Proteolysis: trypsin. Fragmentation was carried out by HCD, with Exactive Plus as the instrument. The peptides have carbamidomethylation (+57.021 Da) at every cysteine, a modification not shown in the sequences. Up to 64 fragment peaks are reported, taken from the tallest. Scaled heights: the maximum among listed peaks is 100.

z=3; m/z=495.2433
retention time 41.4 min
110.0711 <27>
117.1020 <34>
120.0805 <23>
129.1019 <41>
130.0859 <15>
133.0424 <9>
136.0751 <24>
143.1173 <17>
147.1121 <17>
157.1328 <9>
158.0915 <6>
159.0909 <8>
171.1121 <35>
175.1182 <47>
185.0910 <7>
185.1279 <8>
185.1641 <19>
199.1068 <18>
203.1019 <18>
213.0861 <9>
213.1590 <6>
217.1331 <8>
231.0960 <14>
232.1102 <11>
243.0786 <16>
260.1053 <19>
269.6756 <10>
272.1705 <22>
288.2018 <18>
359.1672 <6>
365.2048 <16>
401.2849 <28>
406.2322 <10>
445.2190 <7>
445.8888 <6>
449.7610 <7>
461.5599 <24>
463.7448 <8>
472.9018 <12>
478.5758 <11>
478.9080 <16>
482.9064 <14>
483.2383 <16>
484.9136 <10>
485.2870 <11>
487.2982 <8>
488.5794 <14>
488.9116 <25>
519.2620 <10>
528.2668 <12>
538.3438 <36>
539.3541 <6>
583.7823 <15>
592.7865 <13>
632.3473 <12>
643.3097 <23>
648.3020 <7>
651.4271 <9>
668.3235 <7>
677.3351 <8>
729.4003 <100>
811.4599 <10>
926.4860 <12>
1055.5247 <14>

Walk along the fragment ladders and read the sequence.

In neutral form, the 3+ precursor at m/z 495.2433 has a mass of 1482.708 Da.

Reading from the C-terminal end, the y series starts at water plus a proton (19.018):
y1 175.1182: +156.1004 = R
y2 288.2018: +113.0836 = L/I
y3 401.2849: +113.0831 = L/I
y4 538.3438: +137.0589 = H
y5 651.4271: +113.0833 = L/I
y6 811.4599: +160.0328 = C(+57.02)
y7 926.4860: +115.0261 = D
y8 1055.5247: +129.0387 = E
Beyond the last y ion, up to the whole peptide (MH+): 428.19 = residues left unassigned

The steps fix {428.19}EDCLHLLR, where a mass stands for residues that they leave open. L is written for L/I.

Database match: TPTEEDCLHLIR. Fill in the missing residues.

- TPTE: calculated 428.191, observed 428.19
Whole peptide: calculated 1482.714 Da, measured 1482.708.

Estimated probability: 99%
Annotated peaks: 175.12 y1, 538.34 y4, 171.11 a2, 401.28 y3, 110.07 H immonium, 461.56 y11(3+), 643.31 y10(2+), 199.11 b2, 288.20 y2, 583.78 y9-H2O(2+), 1055.52 y8, 592.79 y9(2+), 926.49 y7, 528.27 y8(2+), 811.46 y6, 269.68 y4(2+), 519.26 y8-H2O(2+), 406.23 y6(2+), 651.43 y5, 133.04 C(cam) immonium, 463.74 y7(2+), 158.09 y1-NH3